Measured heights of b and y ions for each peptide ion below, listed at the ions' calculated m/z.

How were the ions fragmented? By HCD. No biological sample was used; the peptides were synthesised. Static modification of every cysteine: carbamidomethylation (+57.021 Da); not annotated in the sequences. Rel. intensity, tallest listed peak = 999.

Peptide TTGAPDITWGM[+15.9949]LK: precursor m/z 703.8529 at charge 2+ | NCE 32
147.113:54 y_1
203.103:435 b_2
260.124:824 b_3
260.197:53 y_2
331.161:303 b_4
407.232:82 y_3
428.214:17 b_5
464.254:334 y_4
538.776:603 y_9++
543.241:11 b_6
574.294:33 y_10++
650.333:312 y_5
653.329:4 y_12++
656.325:14 b_7
751.381:451 y_6
864.465:248 y_7
979.492:193 y_8
1076.544:999 y_9
1147.582:36 y_10
1204.603:215 y_11

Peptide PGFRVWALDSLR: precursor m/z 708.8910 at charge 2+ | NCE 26
175.119:327 y_1
288.203:39 y_2
375.235:999 y_3
458.251:109 b_4
490.262:60 y_4
521.777:35 b_9++
557.319:38 b_5
565.293:56 b_10++
603.346:43 y_5
674.383:52 y_6
814.436:33 b_7
860.462:113 y_7
927.520:59 b_8
959.531:110 y_8
1042.547:830 b_9
1129.579:49 b_10
1242.663:161 b_11

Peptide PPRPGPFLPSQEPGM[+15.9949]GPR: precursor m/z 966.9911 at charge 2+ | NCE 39
175.119:413 y_1
195.113:167 b_2
272.172:263 y_2
329.193:604 y_3
351.214:984 b_3
630.303:269 y_6
749.409:175 b_7
862.493:420 b_8
869.938:133 y_16++
1174.637:196 b_11
1303.679:999 b_12
1457.754:155 b_14
1582.768:155 y_15

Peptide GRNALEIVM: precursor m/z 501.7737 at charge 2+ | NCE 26
150.058:305 y_1
214.130:3 b_2
249.127:272 y_2
256.651:4 b_5++
321.172:46 b_6++
328.173:2 b_3
362.211:11 y_3
377.714:208 b_7++
399.210:7 b_4
427.248:71 b_8++
491.253:5 y_4
512.294:41 b_5
641.337:449 b_6
754.421:999 b_7
853.489:444 b_8

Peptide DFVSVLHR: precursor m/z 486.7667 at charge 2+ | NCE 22
175.119:84 y_1
262.669:4 y_4++
263.103:730 b_2
306.185:72 y_5++
312.178:126 y_2
355.719:454 y_6++
362.171:222 b_3
425.262:248 y_3
429.253:161 y_7++
449.203:68 b_4
524.330:169 y_4
548.271:26 b_5
611.362:999 y_5
661.356:24 b_6
710.431:442 y_6
798.414:41 b_7

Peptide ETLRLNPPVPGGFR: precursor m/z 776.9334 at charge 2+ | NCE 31
175.119:332 y_1
231.098:40 b_2
412.735:35 b_7++
413.732:116 y_8++
500.283:218 b_4
533.283:335 y_5
605.346:83 y_11++
613.367:51 b_5
661.888:80 y_12++
712.412:847 y_13++
727.410:470 b_6
729.404:174 y_7
824.462:47 b_7
826.457:999 y_8
940.500:302 y_9
1020.584:546 b_9
1053.584:278 y_10
1174.658:25 b_11
1231.679:24 b_12
1378.748:127 b_13